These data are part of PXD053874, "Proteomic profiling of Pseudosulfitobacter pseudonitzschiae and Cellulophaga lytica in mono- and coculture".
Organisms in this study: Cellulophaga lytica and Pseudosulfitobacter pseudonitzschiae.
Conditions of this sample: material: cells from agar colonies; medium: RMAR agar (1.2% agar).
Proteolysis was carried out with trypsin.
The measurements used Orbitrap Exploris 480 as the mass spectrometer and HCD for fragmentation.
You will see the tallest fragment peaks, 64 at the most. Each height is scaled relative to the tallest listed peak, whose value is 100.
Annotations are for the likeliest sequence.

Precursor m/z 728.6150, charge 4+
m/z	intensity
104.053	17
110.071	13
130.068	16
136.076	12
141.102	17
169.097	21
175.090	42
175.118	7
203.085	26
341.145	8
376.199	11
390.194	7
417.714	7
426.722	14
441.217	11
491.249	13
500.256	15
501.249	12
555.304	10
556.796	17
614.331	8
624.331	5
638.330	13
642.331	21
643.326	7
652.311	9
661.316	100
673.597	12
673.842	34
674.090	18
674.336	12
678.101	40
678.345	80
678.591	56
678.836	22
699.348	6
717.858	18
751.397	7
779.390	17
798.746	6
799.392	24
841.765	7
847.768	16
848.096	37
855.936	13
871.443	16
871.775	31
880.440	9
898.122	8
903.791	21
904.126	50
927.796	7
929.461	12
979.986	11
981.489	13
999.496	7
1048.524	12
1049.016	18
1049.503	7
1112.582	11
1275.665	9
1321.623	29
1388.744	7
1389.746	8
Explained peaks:
M immonium: 104.053
H immonium: 110.071
Y immonium: 136.076
int AP-CO: 141.102
int AP: 169.097
a2: 175.090
y1: 175.118
b2: 203.085
int PNE: 341.145
y7 2+: 390.194
y12 3+: 441.217
y9 2+: 491.249
int PAFNA: 501.249
y5: 555.304
int PAFNAI: 614.331
y6-H2O: 624.331
y6: 642.331
y12-H2O 2+: 652.311
y12 2+: 661.316
y18 3+: 699.348
y13 2+: 717.858
y7: 779.390
y21 3+: 798.746
y14 2+: 799.392
y22 3+: 847.768
y22 3+ 13C: 848.096
y15 2+: 855.936
y23 3+: 871.443
y23 3+ 13C: 871.775
y8: 880.440
y24 3+: 903.791
y24 3+ 13C: 904.126
y16 2+: 929.461
y17 2+: 979.986
y9: 981.489
y18 2+: 1048.524
y12: 1321.623
What it could be:
1. MAPAFNAIHTFLYLPNETTHSGSHVR, 99%
Formula: C131H195N37O37S
Mass error: +2.5 ppm
Share of listed intensity explained: 60%
Bond coverage: 17 of 25
Source protein: Na(+)-translocating NADH-quinone reductase subunit B (nqrB, F0RB64)
Residues: 19-44
Precursor neutral mass: 2910.431 Da
Stretches of unproven order: M1-A2, N6-I8, P15-E17, G22-V25